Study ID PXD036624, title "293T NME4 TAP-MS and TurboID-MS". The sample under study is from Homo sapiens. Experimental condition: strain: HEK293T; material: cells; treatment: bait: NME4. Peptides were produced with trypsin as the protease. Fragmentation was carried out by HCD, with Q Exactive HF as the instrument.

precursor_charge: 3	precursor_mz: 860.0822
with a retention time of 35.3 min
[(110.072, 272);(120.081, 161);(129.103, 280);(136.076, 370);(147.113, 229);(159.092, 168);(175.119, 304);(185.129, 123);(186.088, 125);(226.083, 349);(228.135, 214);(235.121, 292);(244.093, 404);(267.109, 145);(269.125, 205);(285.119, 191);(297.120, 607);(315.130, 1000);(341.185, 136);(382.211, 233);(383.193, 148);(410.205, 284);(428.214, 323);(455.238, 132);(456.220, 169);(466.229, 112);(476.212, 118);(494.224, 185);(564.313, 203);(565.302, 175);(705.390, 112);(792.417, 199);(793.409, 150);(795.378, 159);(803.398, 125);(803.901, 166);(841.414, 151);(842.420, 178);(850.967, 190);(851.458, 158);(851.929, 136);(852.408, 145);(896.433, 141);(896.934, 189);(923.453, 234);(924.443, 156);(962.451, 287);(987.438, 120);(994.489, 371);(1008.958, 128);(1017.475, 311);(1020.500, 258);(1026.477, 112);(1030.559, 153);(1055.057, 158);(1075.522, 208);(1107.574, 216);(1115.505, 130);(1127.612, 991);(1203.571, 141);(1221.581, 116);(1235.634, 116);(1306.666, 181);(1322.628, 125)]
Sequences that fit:
#1 ENALVQMADGNQAQLAMSHLNGHK with an M+1 precursor: likely, 80%
#2 ENALVQMADGN(deam)QAQLAMSHLNGHK: unlikely, 5%
#3 none of these: unlikely, 15%
Taxon: Homo sapiens
Ion assignments for the leading candidate:
m/z 147.113: y1 +K
m/z 455.238: y4 +NGH
m/z 792.417: y7 +SHL
m/z 923.453: y8 +M
m/z 994.489: y9 +A
m/z 1107.574: y10 +L
m/z 1235.634: y11 +Q
m/z 1306.666: y12 +A
m/z 803.398: y15++ +GNQ
m/z 896.433: y17++ +AD
m/z 1075.522: y20++ +VQM
m/z 244.093: b2 +EN
m/z 315.130: b3 +A
m/z 428.214: b4 +L
m/z 129.103: y1-H2O
m/z 852.408: y16-NH3++
m/z 1017.475: y19-NH3++
m/z 226.083: b2-H2O
m/z 297.120: b3-H2O
m/z 410.205: b4-H2O
m/z 185.129: int. AL
m/z 186.088: int. NA
m/z 228.135: int. VQ
m/z 110.072: immonium H
m/z 803.901: y15++ isotope
m/z 896.934: y17++ isotope